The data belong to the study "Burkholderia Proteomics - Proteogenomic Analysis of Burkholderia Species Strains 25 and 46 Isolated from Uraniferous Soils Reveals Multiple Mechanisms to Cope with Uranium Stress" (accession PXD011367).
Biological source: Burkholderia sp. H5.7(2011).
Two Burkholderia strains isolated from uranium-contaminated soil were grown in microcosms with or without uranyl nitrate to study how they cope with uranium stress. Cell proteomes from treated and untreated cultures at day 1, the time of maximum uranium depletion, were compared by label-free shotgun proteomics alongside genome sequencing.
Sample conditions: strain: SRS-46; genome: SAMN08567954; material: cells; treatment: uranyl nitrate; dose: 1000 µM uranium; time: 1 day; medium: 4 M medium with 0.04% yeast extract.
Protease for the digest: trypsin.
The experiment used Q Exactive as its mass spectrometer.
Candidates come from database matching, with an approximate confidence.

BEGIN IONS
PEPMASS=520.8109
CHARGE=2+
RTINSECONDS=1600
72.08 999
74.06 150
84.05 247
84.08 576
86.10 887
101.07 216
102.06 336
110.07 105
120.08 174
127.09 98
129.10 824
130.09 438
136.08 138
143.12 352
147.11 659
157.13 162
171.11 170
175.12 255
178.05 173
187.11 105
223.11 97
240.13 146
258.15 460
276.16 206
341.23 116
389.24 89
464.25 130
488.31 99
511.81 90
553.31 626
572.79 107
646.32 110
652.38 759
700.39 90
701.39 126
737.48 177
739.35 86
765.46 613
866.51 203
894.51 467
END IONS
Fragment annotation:
ion	m/z
y1	147.11
y2	276.16
y3	389.24
y4	488.31
y6	700.39
b3	341.23
b5	553.31
b6	652.38
b7	765.46
b8	894.51
y1-H2O	129.10
y1-NH3	130.09
y2-H2O	258.15
a2	157.13
a8	866.51
prec-H2O²⁺	511.81
imm(V)	72.08
imm(E-H2O)	84.05
imm(K-NH3)	84.08
imm(L/I)	86.10
imm(E)	102.06
Putative IDs:
* AIRPDVLEK (99%)
Modified residues: none
Elemental formula: C46H81N13O14
Calculated mass: 1039.6026 Da
Precursor mass error: +4.5 ppm
Explained intensity: 75%
Cleavages seen: 5 of 8
Order not shown by the fragments: A1-R3, P4-D5